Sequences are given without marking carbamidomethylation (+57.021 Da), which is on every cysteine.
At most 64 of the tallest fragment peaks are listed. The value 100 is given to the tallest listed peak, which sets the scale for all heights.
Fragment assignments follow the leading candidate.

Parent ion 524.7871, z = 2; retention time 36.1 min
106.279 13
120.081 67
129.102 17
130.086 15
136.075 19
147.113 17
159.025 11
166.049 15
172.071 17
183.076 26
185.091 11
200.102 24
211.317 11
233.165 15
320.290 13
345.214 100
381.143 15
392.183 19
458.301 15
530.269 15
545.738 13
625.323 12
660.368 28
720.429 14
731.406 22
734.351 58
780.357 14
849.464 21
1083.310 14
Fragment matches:
147.113 → y1
345.214 → y3
458.301 → y4
720.429 → y6
849.464 → y7
200.102 → b2
129.102 → y1-H2O
130.086 → y1-NH3
183.076 → b2-NH3
392.183 → EVY internal
136.075 → imm Y
Peptide call: AQEVYLPTK [0.99]
Mods: none | Molecular formula: C48H77N11O15 | Calculated monoisotopic mass: 1047.5601 Da | Explained intensity: 44% | Bond coverage: 5 of 8 | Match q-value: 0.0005 | Neutral mass: 1047.560 Da | Residues the ladder does not order: A1-Q2, V4-Y5, P7-T8

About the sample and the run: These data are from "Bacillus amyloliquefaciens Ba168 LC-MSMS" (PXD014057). Origin (species): Bacillus amyloliquefaciens. Sample details: strain: Ba168 (CGMCC 6462); material: culture supernatant proteins; medium: inorganic nitrogen medium (glucose, ammonium sulfate); time: 72 h; extract: ammonium sulfate precipitate, tryptic digest. Digest: trypsin. MS instrument: Q Exactive.